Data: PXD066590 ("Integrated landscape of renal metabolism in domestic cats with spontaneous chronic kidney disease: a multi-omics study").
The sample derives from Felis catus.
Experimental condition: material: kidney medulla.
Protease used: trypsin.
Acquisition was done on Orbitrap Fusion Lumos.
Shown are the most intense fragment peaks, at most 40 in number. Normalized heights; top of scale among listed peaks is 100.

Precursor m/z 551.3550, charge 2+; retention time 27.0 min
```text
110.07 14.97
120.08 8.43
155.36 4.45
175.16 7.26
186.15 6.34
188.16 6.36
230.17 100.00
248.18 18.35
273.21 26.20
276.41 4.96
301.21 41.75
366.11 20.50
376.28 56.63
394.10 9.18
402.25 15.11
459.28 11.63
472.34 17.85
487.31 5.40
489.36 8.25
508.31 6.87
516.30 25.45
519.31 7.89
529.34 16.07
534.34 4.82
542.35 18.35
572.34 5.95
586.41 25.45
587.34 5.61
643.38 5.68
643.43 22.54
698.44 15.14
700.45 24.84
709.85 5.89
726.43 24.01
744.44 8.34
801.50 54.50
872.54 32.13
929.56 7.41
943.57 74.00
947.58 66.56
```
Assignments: 376.28 -> y1 +K[TMT6plex], 489.36 -> y2 +L, 586.41 -> y3 +P, 643.43 -> y4 +G, 700.45 -> y5 +G, 801.50 -> y6 +T, 301.21 -> b1 +[TMT6plex]-A, 402.25 -> b2 +T, 459.28 -> b3 +G, 516.30 -> b4 +G, 726.43 -> b6 +PL, 472.34 -> y2-NH3, 273.21 -> a1, 698.44 -> a6, 542.35 -> precursor-H2O²⁺, 230.17 -> cleaved tag
Candidate sequences: {"[TMT6plex]-ATGGPLK[TMT6plex]": "99%"}
PTMs: a TMT 6/10/11-plex tag on the N-terminus and a TMT 6/10/11-plex tag on K7
Molecular formula: C44[13C]8H90N10[15N]2O13
Bonds covered: 6 of 6
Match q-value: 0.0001
Source protein: Thymocyte nuclear protein 1 (THYN1, A0ABI7XBA0)
Location: 191-197
Order not fixed by the main ion series: none